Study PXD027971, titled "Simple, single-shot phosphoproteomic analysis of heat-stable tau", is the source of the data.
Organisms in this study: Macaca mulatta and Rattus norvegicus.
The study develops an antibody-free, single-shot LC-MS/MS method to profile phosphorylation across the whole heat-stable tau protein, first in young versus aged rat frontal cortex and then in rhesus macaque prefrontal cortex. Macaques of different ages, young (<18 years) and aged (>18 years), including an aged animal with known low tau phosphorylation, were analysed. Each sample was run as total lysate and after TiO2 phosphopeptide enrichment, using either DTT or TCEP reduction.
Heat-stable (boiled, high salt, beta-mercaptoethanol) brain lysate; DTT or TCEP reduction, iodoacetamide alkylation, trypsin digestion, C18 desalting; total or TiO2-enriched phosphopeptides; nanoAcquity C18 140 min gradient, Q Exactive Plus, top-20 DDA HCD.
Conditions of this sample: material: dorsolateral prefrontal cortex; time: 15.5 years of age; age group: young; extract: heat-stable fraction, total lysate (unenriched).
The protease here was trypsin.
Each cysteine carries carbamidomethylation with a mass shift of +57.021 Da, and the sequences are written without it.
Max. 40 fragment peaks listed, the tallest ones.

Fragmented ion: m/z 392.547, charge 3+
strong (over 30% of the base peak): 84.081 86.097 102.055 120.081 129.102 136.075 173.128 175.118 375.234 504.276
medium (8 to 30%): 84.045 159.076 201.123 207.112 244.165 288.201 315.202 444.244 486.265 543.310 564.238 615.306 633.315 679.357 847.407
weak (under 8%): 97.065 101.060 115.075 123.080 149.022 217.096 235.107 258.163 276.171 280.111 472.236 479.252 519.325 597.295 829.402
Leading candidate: SLKDVEESIR
P(correct): 99%
Competing matches: none
PTMs: none | Molecular formula: C49H86N14O19 | Matched intensity: 57% | Bond coverage: 8 of 9 | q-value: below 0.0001 | Precursor neutral mass: 1174.619 Da | Order not shown by the fragments: S1-L2
Ion assignments:
84.045  Imm-E-H2O
84.081  Imm-K-NH3
86.097  Imm-L/I
102.055  Imm-E
173.128  a2
175.118  y1
201.123  b2
288.201  y2
375.234  y3
444.244  b4
472.236  internal KDVE
479.252  y8-H2O++
486.265  y4-H2O
504.276  y4
543.310  b5
615.306  y5-H2O
633.315  y5
829.402  y7-H2O
847.407  y7